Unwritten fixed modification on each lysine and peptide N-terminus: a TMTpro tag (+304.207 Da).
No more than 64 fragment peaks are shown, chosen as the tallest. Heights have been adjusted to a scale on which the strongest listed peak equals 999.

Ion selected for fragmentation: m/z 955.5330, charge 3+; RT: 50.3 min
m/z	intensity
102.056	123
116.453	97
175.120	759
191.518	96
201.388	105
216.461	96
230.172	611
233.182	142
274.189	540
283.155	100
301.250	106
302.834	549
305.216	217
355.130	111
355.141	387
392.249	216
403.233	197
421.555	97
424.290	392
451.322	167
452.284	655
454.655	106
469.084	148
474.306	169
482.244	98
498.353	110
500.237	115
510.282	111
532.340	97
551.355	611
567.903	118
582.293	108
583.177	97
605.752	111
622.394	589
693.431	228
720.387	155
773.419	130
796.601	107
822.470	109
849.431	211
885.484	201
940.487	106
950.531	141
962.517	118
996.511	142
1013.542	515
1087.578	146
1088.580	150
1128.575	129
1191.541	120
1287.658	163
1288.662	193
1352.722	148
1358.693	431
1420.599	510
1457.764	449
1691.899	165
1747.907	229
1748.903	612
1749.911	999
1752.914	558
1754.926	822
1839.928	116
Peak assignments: {"175.120": "y1 +R", "274.189": "y2 +V", "474.306": "y4 +SL", "885.484": "y8", "1013.542": "y9 +Q", "1128.575": "y10 +D", "392.249": "b1 +S", "720.387": "b4 +AQE", "849.431": "b5 +E", "962.517": "b6 +I", "996.511": "y9-17", "500.237": "int QEEI", "102.056": "imm E", "305.216": "tag ion"}
Candidate sequences:
- SAQEEIQTLKDQGPQESLVR (confidence 0.99)
Error: +8.2 ppm
Share of listed intensity explained: 22%
Backbone bonds with an ion: 10 of 19
From protein: Periplakin (Ppl, Q9R269)

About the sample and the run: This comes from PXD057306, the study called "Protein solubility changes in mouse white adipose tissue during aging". Organism: Mus musculus. Recorded for this sample: run type: fraction series; material: white adipose tissue; fraction: basic pH reverse phase fraction 26. The peptides result from digestion with trypsin. Precursors were fragmented using HCD; instrument: Q Exactive HF.